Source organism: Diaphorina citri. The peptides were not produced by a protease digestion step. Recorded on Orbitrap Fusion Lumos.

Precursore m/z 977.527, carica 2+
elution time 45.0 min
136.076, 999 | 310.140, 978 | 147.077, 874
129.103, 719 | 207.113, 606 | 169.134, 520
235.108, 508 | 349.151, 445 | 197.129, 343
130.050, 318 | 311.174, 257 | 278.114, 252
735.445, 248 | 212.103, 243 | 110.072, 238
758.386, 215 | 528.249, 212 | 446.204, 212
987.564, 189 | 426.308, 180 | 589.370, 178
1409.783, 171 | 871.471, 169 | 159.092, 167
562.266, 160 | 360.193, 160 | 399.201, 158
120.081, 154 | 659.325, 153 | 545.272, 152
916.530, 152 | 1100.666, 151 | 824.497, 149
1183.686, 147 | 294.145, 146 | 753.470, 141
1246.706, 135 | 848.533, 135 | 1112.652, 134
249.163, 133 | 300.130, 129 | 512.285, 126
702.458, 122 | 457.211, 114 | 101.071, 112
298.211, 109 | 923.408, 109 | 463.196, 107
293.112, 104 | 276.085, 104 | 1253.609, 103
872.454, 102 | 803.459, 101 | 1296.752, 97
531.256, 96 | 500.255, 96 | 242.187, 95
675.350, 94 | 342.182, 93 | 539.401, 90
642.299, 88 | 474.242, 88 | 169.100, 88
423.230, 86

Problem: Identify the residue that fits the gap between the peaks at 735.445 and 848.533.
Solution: The spacing comes out at 113.088. That corresponds to leucine or isoleucine (L/I), residue mass 113.084.

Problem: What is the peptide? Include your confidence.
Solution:
* AYNPVYGNQVLKLALYQ (99%)

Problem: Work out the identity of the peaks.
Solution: 101.07 is immonium Q, 130.05 is y1-NH3, 136.08 is immonium Y, 147.08 is y1, 169.13 is PV-CO internal, 197.13 is PV internal, 207.11 is a2, 212.10 is NP internal, 235.11 is b2, 242.19 is LK internal, 278.11 is YN internal, 293.11 is y2-NH3, 298.21 is LAL internal, 300.13 is GNQ internal, 310.14 is y2, 311.17 is NPV internal, 349.15 is b3, 360.19 is PVY internal, 399.20 is GNQV internal, 423.23 is y3, 426.31 is LKLA internal, 446.20 is b4, 463.20 is YGNQ internal, 528.25 is b5-NH3, 531.26 is PVYGN internal, 545.27 is b5, 735.45 is y6, 803.46 is y14++, 848.53 is y7, 1246.71 is y11, 1409.78 is y12

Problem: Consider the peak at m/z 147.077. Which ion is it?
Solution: m/z 147.077 is due to y1, that is, the last residue (Q), charge 1+.

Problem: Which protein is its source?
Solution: RNA-binding protein Musashi homolog Rbp6-like isoform X1 (LOC103512347, A0A1S4EF13), residues 124 to 140.

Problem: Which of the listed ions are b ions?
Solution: b2, b3, b4 and b5.

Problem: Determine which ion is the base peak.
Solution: m/z 136.076: immonium Y, the immonium ion of tyrosine.